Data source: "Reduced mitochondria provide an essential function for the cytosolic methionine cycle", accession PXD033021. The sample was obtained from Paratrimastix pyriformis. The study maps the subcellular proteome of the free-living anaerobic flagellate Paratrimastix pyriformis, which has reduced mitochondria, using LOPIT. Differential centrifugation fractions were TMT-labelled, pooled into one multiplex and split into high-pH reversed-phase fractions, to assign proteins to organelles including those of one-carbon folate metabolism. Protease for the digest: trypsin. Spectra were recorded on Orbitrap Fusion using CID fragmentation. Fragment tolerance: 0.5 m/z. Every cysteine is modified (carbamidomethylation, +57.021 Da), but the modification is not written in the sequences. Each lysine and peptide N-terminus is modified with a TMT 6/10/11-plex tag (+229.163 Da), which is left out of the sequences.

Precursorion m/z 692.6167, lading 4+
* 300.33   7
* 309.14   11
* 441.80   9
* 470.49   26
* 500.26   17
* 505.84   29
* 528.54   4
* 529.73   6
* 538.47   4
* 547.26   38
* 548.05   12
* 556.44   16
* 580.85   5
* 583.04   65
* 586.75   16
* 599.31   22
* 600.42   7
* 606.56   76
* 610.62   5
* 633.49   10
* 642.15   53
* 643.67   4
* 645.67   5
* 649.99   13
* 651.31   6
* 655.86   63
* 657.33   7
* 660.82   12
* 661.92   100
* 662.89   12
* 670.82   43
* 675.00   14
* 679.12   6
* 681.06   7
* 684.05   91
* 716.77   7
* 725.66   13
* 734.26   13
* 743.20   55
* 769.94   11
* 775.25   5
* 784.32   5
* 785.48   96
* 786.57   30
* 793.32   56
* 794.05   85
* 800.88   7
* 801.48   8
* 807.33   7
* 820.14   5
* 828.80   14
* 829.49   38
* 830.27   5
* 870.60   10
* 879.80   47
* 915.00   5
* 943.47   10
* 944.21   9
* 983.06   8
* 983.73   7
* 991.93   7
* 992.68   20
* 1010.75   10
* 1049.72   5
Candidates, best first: {"AGAAVADPGATATTTAPVAHHAAGAAPGR": "very high, 99%"}
Intensity explained: 49%
Bond coverage: 10 of 28
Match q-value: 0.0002
Source protein: Microtubule-associated protein RP/EB family member 1C (PAPYR_1325, A0ABQ8USN1)
Protein positions: 146-174
Observed mass: 2766.438 Da
Residues the ladder does not order: A1-A4, V5-D7, P17-H20, H21-R29
Matched peaks:
* 300.33   7 "unassigned"
* 309.14   11 "unassigned"
* 441.80   9 "unassigned"
* 470.49   26 "b9++"
* 500.26   17 "b4"
* 505.84   29 "unassigned"
* 528.54   4 "unassigned"
* 529.73   6 "unassigned"
* 538.47   4 "unassigned"
* 547.26   38 "unassigned"
* 548.05   12 "unassigned"
* 556.44   16 "b11++"
* 580.85   5 "unassigned"
* 583.04   65 "unassigned"
* 586.75   16 "y19+++"
* 599.31   22 "y7 or b5"
* 600.42   7 "unassigned"
* 606.56   76 "y13++"
* 610.62   5 "unassigned"
* 633.49   10 "unassigned"
* 642.15   53 "y14++"
* 643.67   4 "unassigned"
* 645.67   5 "unassigned"
* 649.99   13 "unassigned"
* 651.31   6 "unassigned"
* 655.86   63 "unassigned"
* 657.33   7 "unassigned"
* 660.82   12 "unassigned"
* 661.92   100 "y22+++"
* 662.89   12 "unassigned"
* 670.82   43 "unassigned"
* 675.00   14 "unassigned"
* 679.12   6 "unassigned"
* 681.06   7 "unassigned"
* 684.05   91 "unassigned"
* 716.77   7 "unassigned"
* 725.66   13 "unassigned"
* 734.26   13 "unassigned"
* 743.20   55 "y16++ or b15++"
* 769.94   11 "b16-H2O++"
* 775.25   5 "unassigned"
* 784.32   5 "unassigned"
* 785.48   96 "b7"
* 786.57   30 "b7 iso1"
* 793.32   56 "y17++"
* 794.05   85 "unassigned"
* 800.88   7 "unassigned"
* 801.48   8 "unassigned"
* 807.33   7 "y9"
* 820.14   5 "unassigned"
* 828.80   14 "y18++"
* 829.49   38 "unassigned"
* 830.27   5 "unassigned"
* 870.60   10 "y19-H2O++"
* 879.80   47 "y19++"
* 915.00   5 "y20++"
* 943.47   10 "y21++"
* 944.21   9 "unassigned"
* 983.06   8 "y22-H2O++"
* 983.73   7 "unassigned"
* 991.93   7 "y22++"
* 992.68   20 "unassigned"
* 1010.75   10 "b10"
* 1049.72   5 "unassigned"